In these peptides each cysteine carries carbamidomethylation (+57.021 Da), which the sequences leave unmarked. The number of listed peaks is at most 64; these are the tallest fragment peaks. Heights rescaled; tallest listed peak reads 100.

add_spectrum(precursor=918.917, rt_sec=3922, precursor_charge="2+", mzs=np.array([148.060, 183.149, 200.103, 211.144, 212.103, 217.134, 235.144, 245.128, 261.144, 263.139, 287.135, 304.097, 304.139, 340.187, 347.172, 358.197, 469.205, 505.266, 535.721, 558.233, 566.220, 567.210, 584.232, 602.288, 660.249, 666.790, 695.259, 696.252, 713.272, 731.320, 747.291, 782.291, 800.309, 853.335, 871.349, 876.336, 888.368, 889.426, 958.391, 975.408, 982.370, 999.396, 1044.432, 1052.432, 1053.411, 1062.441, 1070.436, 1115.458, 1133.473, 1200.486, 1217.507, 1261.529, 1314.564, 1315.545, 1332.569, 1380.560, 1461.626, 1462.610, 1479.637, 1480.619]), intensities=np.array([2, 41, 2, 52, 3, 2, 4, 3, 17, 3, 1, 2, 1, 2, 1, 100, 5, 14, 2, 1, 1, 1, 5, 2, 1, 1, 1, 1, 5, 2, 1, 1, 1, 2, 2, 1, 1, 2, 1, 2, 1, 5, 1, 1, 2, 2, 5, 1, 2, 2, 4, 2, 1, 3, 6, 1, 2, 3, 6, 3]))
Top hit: VYPNGAEDESAQAFPLE, confident, 99%
Theoretical neutral mass: 1835.8214 Da; Explained intensity: 84%; Backbone bonds with an ion: 10 of 16; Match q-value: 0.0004; Protein match: Pro-opiomelanocortin (POMC, P01190); Organism: Bos taurus; Neutral mass: 1835.819 Da; Cleavage: one end was not made by the enzyme; Order taken from the database: V1-Y2, P3-A6, E7-E9
Marked peaks:
y1 148.060
y2 261.144
y3 358.197
y4 505.266
b2 263.139
b6 602.288
b9 975.408
b10 1062.441
b11 1133.473
b12 1261.529
b13 1332.569
b14 1479.637
y3-18 340.187
b2-18 245.128
b10-18 1044.432
b11-18 1115.458
b13-18 1314.564
b13-17 1315.545
b14-18 1461.626
b14-17 1462.610
a2 235.144
int PL-28 183.149
int AQ 200.103
int PL 211.144
int PN 212.103
int SAQ 287.135
int QAF 347.172
int PNGAE 469.205
int PNGAED 584.232

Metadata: The sample was prepared from Bos taurus. Proteolytic enzyme: trypsin. Which instrument and fragmentation? Q Exactive HF and HCD.